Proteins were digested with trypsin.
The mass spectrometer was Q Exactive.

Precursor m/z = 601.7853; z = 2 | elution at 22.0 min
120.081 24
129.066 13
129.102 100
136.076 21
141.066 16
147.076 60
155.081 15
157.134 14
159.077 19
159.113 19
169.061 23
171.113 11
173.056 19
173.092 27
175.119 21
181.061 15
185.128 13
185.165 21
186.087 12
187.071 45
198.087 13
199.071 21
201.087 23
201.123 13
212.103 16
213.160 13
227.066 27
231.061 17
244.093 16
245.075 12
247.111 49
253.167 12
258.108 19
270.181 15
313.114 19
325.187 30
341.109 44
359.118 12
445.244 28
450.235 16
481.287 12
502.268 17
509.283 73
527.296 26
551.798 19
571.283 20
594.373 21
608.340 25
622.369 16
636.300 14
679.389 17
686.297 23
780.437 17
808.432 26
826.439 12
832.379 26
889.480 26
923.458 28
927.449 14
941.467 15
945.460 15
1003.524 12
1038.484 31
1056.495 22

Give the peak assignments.
y(2)	147.076
y(8)	832.379
y(9)	945.460
b(2)	187.071
b(3)	258.108
b(5)	527.296
b(8)	826.439
b(9)	941.467
b(10)	1056.495
y(2)-H2O	129.066
y(3)-H2O	244.093
y(4)-H2O	359.118
y(9)-H2O	927.449
b(2)-H2O	169.061
b(5)-H2O	509.283
b(6)-H2O	622.369
b(7)-H2O	679.389
b(8)-H2O	808.432
b(9)-H2O	923.458
b(10)-H2O	1038.484
a(2)	159.077

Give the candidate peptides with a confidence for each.
* EGAIRIGEDDGA, 99%

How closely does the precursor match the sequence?
With a calculated m/z of 601.7860, the error comes to -1.2 ppm.

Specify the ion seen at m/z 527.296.
m/z 527.296 is assigned as b(5), that is, the first 5 residues (EGAIR), charge 1+.